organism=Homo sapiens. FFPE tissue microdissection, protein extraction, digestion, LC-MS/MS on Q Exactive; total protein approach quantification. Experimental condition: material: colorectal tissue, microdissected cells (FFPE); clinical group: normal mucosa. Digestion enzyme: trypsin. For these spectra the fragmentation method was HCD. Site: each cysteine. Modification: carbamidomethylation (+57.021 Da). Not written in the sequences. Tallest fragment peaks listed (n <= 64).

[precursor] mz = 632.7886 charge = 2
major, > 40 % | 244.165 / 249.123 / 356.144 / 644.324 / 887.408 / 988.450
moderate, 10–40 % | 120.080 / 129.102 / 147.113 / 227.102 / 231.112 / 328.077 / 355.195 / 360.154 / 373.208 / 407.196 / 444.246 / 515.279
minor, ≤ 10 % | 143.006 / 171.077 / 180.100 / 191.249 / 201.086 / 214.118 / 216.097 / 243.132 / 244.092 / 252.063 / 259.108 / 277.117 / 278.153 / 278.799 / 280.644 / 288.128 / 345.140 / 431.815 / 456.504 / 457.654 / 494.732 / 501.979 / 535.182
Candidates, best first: {"EFTN(+0.98)QEAAEPK": "tentative, 60%", "EFTNQ(+0.98)EAAEPK": "doubtful, 35%"}
The site of the modification is ambiguous.
Protein: Leucine-rich repeat flightless-interacting protein 1 (LRRFIP1, Q32MZ4); Precursor neutral mass: 1263.563 Da
Peak labels, taking the likeliest candidate:
m/z 244.165: y2
m/z 249.123: a2
m/z 644.324: y6
m/z 887.408: y8
m/z 988.450: y9
m/z 515.279: y5
m/z 444.246: y4
m/z 120.080: imm(F)
m/z 147.113: y1
m/z 373.208: y3
m/z 129.102: y1-H2O
m/z 227.102: int. EP
m/z 360.154: b3-H2O
m/z 355.195: y3-H2O
m/z 494.732: y9^2
m/z 244.092: int. N(+0.98)Q
m/z 216.097: int. N(+0.98)Q-CO
m/z 277.117: b2
m/z 259.108: b2-H2O
m/z 345.140: int. TN(+0.98)Q
m/z 201.086: int. EA